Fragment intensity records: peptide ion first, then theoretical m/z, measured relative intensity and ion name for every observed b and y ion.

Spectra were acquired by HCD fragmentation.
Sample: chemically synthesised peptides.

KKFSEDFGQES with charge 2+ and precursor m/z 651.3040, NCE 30
106.050: 44 <y1+>
235.092: 30 <y2+>
257.197: 28 <b2+>
363.151: 11 <y3+>
404.266: 31 <b3+>
420.173: 7 <y4+>
441.721: 5 <b7++>
470.232: 18 <b8++>
491.298: 7 <b4+>
534.261: 67 <b9++>
567.241: 16 <y5+>
598.783: 100 <b10++>
620.340: 26 <b5+>
735.367: 59 <b6+>
882.436: 52 <b7+>
939.457: 46 <b8+>
1067.516: 72 <b9+>
1173.506: 7 <y10+>

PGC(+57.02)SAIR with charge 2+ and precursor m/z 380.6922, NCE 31
155.081: 11 <b2+>
175.119: 17 <y1+>
303.655: 3 <y5++>
315.112: 5 <b3+>
359.240: 4 <y3+>
446.272: 19 <y4+>
606.303: 29 <y5+>
663.324: 100 <y6+>

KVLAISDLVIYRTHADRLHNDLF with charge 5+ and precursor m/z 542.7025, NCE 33
166.086: 100 <y1+>
228.171: 8 <b2+>
279.170: 9 <y2+>
306.708: 3 <b6++>
341.255: 13 <b3+>
364.221: 2 <b7++>
412.292: 91 <b4+>
498.924: 22 <y12+++>
525.376: 34 <b5+>
553.278: 2 <y13+++>
590.973: 12 <y14+++>
599.340: 2 <b16+++>
612.408: 3 <b6+>
619.307: 2 <y10++>
623.995: 13 <y15+++>
661.690: 6 <y16+++>
700.032: 5 <y17+++>
727.435: 35 <b7+>
729.043: 8 <y18+++>
747.882: 27 <y12++>
790.417: 2 <y20+++>
811.112: 4 <b21+++>
829.413: 10 <y13++>
840.519: 10 <b8+>
885.955: 17 <y14++>
914.484: 2 <y7+>
935.490: 10 <y15++>
939.587: 2 <b9+>
992.032: 3 <y16++>

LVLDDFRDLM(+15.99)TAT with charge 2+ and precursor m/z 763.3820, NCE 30
120.066: 6 <y1+>
191.103: 7 <y2+>
213.160: 100 <b2+>
292.150: 5 <y3+>
326.244: 10 <b3+>
439.186: 2 <y4+>
441.271: 4 <b4+>
487.751: 1 <b8++>
544.293: 3 <b9++>
556.298: 3 <b5+>
617.810: 12 <b10++>
668.334: 5 <b11++>
823.398: 4 <y7+>
859.467: 4 <b7+>
970.466: 12 <y8+>
974.494: 10 <b8+>
1085.493: 8 <y9+>
1087.578: 16 <b9+>
1200.520: 21 <y10+>
1234.614: 17 <b10+>
1313.604: 39 <y11+>
1335.661: 3 <b11+>
1406.698: 2 <b12+>
1412.673: 2 <y12+>

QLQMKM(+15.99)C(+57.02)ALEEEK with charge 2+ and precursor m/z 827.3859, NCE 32
147.113: 94 <y1+>
242.150: 83 <b2+>
276.155: 100 <y2+>
370.208: 78 <b3+>
405.198: 72 <y3+>
534.241: 100 <y4+>
577.265: 22 <y9++>
642.785: 22 <y10++>
647.325: 56 <y5+>
706.815: 22 <y11++>
718.362: 28 <y6+>
763.357: 33 <y12++>
878.392: 83 <y7+>
1025.428: 83 <y8+>
1153.523: 50 <y9+>
1284.563: 50 <y10+>
1412.622: 28 <y11+>

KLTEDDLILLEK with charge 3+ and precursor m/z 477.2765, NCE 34
147.113: 27 <y1+>
242.186: 7 <b2+>
251.665: 5 <y4++>
276.155: 45 <y2+>
308.207: 3 <y5++>
343.234: 4 <b3+>
389.239: 56 <y3+>
472.277: 7 <b4+>
502.324: 100 <y4+>
587.304: 16 <b5+>
615.408: 49 <y5+>
702.330: 84 <b6+>
728.492: 4 <y6+>
815.415: 47 <b7+>
928.499: 8 <b8+>

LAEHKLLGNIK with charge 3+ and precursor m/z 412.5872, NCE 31
147.113: 44 <y1+>
185.128: 17 <b2+>
216.134: 2 <y4++>
226.119: 5 <b4++>
260.197: 14 <y2+>
272.676: 1 <y5++>
346.708: 4 <b6++>
374.240: 2 <y3+>
393.266: 4 <y7++>
403.250: 2 <b7++>
431.261: 32 <y4+>
451.230: 2 <b4+>
461.795: 72 <y8++>
488.782: 4 <b9++>
526.317: 17 <y9++>
544.345: 31 <y5+>
561.835: 100 <y10++>
579.325: 15 <b5+>
657.429: 33 <y6+>
692.409: 7 <b6+>
785.524: 25 <y7+>
922.583: 3 <y8+>
976.557: 5 <b9+>

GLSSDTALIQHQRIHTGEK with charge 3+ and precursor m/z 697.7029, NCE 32
147.113: 17 <y1+>
171.113: 33 <b2+>
258.145: 20 <b3+>
333.177: 7 <y3+>
434.225: 20 <y4+>
571.283: 10 <y5+>
617.326: 10 <y10++>
673.868: 24 <y11++>
684.367: 6 <y6+>
730.410: 34 <y12++>
765.929: 36 <y13++>
816.452: 52 <y14++>
873.966: 30 <y15++>
917.482: 55 <y16++>
960.998: 100 <y17++>
968.527: 7 <y8+>
1105.586: 16 <y9+>
1233.645: 16 <y10+>

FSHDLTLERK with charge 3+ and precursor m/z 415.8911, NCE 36
147.113: 10 <y1+>
152.111: 6 <y2++>
235.108: 7 <b2+>
244.100: 13 <b4++>
273.174: 9 <y4++>
303.214: 42 <y2+>
323.698: 3 <y5++>
372.167: 15 <b3+>
432.257: 100 <y3+>
437.753: 2 <y7++>
487.194: 65 <b4+>
506.283: 21 <y8++>
545.341: 97 <y4+>
549.799: 6 <y9++>
600.278: 10 <b5+>
646.388: 59 <y5+>
701.325: 3 <b6+>
759.472: 49 <y6+>
874.499: 68 <y7+>

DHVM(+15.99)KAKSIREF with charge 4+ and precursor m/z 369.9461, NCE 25
166.086: 57 <y1+>
253.093: 100 <b2+>
326.177: 14 <y5++>
352.162: 57 <b3+>
375.874: 7 <y9+++>
390.224: 21 <y6++>
394.885: 21 <b10+++>
408.897: 64 <y10+++>
413.716: 14 <b7++>
425.743: 43 <y7++>
437.899: 57 <b11+++>
451.230: 100 <y3+>
454.583: 29 <y11+++>
489.790: 43 <y8++>
499.197: 14 <b4+>
563.308: 14 <y9++>
564.314: 36 <y4+>
651.346: 50 <y5+>

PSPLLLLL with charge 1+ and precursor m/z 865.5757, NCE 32
185.092: 13 <b2+>
245.186: 10 <y2+>
282.145: 11 <b3+>
395.229: 86 <b4+>
508.313: 93 <b5+>
621.397: 100 <b6+>
681.491: 22 <y6+>
734.481: 39 <b7+>